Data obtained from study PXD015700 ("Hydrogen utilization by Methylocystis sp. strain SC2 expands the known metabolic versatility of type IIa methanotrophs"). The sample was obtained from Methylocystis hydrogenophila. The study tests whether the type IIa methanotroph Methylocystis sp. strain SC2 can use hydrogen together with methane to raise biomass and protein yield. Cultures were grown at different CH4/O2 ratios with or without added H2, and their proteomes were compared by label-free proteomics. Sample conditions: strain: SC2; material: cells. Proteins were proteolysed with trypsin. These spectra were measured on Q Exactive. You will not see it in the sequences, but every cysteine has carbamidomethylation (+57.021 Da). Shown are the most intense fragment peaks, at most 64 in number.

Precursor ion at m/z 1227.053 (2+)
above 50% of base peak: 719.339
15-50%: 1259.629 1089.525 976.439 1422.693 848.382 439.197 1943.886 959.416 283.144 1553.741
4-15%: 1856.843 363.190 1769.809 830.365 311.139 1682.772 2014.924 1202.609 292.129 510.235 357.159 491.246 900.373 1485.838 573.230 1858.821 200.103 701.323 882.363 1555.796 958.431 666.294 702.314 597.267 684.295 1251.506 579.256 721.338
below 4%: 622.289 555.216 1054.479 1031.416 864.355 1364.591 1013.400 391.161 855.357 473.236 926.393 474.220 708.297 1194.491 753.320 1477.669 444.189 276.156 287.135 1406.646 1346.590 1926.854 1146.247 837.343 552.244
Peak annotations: 276.156 y2 +EK, 363.190 y3 +S, 491.246 y4 +Q, 622.289 y5 +M, 719.339 y6 +P, 848.382 y7 +E, 976.439 y8 +Q, 1089.525 y9 +I, 1202.609 y10 +L, 1259.629 y11 +G, 1422.693 y12 +Y, 1553.741 y13 +M, 1682.772 y14 +E, 1769.809 y15 +S, 1856.843 y16 +S, 1943.886 y17 +S, 2014.924 y18 +A, 311.139 b2 +FY, 439.197 b3 +Q, 510.235 b4 +A, 597.267 b5 +S, 684.295 b6 +S, 900.373 b8 +SE, 1031.416 b9 +M, 1251.506 b11 +YG, 1364.591 b12 +L, 1477.669 b13 +I, 473.236 y4-H2O, 474.220 y4-NH3, 701.323 y6-H2O, 702.314 y6-NH3, 830.365 y7-H2O, 958.431 y8-H2O, 959.416 y8-NH3, 1926.854 y17-NH3, 579.256 b5-H2O, 666.294 b6-H2O, 753.320 b7-H2O, 882.363 b8-H2O, 1013.400 b9-H2O, 283.144 a2, 200.103 internal QA, 287.135 internal QAS, 292.129 internal YQ, 357.159 internal PMQ, 444.189 internal PMQS, 573.230 internal PMQSE
What it could be:
* FYQASSSEMYGLIQEPMQSEK [firm, 99%]
Mods: none
Elemental formula: C107H161N25O37S2
Monoisotopic mass: 2452.0927 Da
Backbone bonds with an ion: 18 of 20
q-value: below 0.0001
Residues whose order the peaks leave open: F1-Y2, E20-K21